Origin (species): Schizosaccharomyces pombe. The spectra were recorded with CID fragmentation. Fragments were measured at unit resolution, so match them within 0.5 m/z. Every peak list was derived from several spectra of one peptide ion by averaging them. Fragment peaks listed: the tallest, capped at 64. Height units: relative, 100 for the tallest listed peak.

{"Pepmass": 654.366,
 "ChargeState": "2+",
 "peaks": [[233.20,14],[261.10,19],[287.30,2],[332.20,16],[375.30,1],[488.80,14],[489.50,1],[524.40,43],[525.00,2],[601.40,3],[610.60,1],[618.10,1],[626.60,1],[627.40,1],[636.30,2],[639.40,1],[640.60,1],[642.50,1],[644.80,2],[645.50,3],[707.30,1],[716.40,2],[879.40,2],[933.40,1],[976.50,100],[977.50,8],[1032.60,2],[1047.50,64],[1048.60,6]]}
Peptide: FLAPYDILVEK, probability 0.99
PTMs: none
Elemental formula: C64H98N12O17
Theoretical neutral mass: 1306.7173 Da
Protein match: cAMP-independent regulatory protein pac2 (pac2, Q10294)
Protein positions: 206-216
Species: Schizosaccharomyces pombe
Residues whose order the peaks leave open: F1-L2, I7-V9, E10-K11
Annotated peaks: a2 = 233.20 | b2 = 261.10 | b3 = 332.20 | y8 2+ = 488.80 | y9 2+ = 524.40 | y5 = 601.40 | prec-H2O 2+ = 645.50 | b6 = 707.30 | y6 = 716.40 | y7 = 879.40 | y8 = 976.50 | y8 isotope = 977.50 | b9 = 1032.60 | y9 = 1047.50 | y9 isotope = 1048.60